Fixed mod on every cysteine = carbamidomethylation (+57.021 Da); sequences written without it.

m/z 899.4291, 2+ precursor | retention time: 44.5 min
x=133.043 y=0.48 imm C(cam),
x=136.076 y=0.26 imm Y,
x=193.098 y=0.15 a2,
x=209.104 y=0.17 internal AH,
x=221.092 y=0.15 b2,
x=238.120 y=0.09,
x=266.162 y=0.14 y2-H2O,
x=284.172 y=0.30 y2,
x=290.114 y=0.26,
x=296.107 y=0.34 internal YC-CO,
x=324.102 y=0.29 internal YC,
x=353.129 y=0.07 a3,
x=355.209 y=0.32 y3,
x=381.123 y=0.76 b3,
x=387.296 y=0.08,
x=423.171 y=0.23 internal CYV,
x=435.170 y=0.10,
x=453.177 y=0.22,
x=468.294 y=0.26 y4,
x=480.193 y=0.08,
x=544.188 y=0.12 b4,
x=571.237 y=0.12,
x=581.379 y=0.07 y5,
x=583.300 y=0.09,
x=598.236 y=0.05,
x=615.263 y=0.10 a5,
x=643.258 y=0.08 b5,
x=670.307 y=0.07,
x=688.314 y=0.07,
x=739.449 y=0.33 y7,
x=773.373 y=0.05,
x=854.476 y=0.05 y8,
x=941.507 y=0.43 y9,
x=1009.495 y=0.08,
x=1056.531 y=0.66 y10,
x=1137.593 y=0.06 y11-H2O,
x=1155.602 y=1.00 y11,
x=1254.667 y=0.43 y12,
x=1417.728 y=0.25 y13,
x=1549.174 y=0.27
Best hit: GYCYVVDSDGTIIAHK
ID confidence: 99%
Modified residues: only the fixed ones
Calculated mass: 1796.8403 Da
Backbone bonds with an ion: 12 of 15
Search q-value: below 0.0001
Protein: Cache domain protein (TPHV1_210084, A0A0B7GYV9)
Protein positions: 223-238

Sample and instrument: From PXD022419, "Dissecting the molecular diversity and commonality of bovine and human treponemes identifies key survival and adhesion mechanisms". Sample details: organism: Treponema phagedenis; material: cell pellet. Enzyme used for proteolysis: trypsin. Instrument used: Q Exactive.